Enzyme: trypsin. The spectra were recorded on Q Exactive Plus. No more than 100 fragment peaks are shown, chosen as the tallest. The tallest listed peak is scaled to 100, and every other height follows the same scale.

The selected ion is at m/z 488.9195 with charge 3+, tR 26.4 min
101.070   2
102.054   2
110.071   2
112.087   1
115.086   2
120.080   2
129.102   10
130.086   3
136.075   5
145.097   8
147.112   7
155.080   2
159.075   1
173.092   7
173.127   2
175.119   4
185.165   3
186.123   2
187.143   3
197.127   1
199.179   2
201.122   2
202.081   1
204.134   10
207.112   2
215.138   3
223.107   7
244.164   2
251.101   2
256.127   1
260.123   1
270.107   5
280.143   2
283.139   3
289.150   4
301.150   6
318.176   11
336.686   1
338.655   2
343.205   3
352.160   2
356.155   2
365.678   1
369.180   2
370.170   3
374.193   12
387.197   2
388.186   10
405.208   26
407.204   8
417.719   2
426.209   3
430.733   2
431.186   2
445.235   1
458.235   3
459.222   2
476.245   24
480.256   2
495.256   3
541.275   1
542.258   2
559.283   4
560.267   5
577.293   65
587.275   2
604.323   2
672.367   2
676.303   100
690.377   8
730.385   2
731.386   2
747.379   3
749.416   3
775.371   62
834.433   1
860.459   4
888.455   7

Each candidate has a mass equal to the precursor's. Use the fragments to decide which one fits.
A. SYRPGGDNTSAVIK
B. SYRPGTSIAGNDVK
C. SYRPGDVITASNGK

C, sequence SYRPGDVITASNGK. How many b and y ions does each candidate match? 3 for A, 3 for B and 16 for C.

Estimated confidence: 0.99
Ions assigned:
R-NH3 immonium 112.087
y1-H2O 129.102
y1-NH3 130.086
Y immonium 136.075
internal TA-CO 145.097
y1 147.112
internal PG 155.080
internal AS 159.075
internal TA 173.092
y2-H2O 186.123
internal IT-CO 187.143
internal IT-H2O 197.127
internal SN 202.081
y2 204.134
internal IT 215.138
a2 223.107
b2 251.101
internal TAS 260.123
internal PGD 270.107
y6-H2O^2 280.143
y6^2 289.150
y3-NH3 301.150
y3 318.176
y7-H2O^2 336.686
b6^2 338.655
y4-H2O 387.197
b7^2 388.186
y4 405.208
b3 407.204
internal RPGD 426.209
y5-H2O 458.235
y5-NH3 459.222
y5 476.245
b9^2 495.256
y6-H2O 559.283
y6-NH3 560.267
y6 577.293
y7-H2O 672.367
b6 676.303
y7 690.377
a7 747.379
b7 775.371
a8 860.459
b8 888.455